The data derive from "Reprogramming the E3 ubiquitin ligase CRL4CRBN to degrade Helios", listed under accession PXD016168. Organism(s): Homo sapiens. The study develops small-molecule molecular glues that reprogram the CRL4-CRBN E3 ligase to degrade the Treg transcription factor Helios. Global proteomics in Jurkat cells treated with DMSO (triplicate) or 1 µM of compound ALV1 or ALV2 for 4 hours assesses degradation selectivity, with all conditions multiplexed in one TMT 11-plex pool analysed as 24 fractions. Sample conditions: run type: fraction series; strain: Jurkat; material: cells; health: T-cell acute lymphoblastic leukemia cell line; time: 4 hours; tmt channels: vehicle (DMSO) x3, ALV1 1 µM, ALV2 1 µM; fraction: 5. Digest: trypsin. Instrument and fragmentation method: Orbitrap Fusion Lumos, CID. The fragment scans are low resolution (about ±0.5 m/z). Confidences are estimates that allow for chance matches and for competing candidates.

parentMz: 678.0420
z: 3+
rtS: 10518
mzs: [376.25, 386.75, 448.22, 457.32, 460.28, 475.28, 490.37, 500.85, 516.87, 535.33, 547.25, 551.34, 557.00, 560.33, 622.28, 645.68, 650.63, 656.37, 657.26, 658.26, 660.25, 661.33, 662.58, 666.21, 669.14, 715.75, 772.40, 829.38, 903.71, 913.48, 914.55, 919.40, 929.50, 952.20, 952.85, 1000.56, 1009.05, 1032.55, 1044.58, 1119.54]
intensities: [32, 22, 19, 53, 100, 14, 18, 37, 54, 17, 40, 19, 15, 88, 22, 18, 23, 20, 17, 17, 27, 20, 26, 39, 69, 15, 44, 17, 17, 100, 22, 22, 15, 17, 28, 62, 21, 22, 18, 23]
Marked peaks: 448.22 -> y8-H2O++, 457.32 -> y8++, 460.28 -> b6++, 500.85 -> y9++, 516.87 -> b7++, 547.25 -> b3+, 551.34 -> b8-H2O++, 560.33 -> b8++, 772.40 -> b5+, 913.48 -> y8+, 914.55 -> y8+ isotope, 919.40 -> b6+, 929.50 -> b15++, 1000.56 -> y9+, 1032.55 -> b7+, 1119.54 -> b8+
Best hit: [TMT6plex]-LGM[Oxidation]PQFLSPEAQSLLR
Assignment confidence: high
Modifications: a TMT 6/10/11-plex tag on the N-terminus and oxidation on M3
Chemical formula: C88[13C]4H151N22[15N]O26S
Calculated monoisotopic mass: 2031.1026 Da
Error: +0.8 ppm
Intensity explained: 57%
Bonds covered: 6 of 15
Source protein: Ribosomal protein S6 kinase alpha-3 (RPS6KA3, P51812)
Precursor neutral mass: 2031.104 Da
Order not fixed by the main ion series: L1-M3, P4-Q5, P9-L15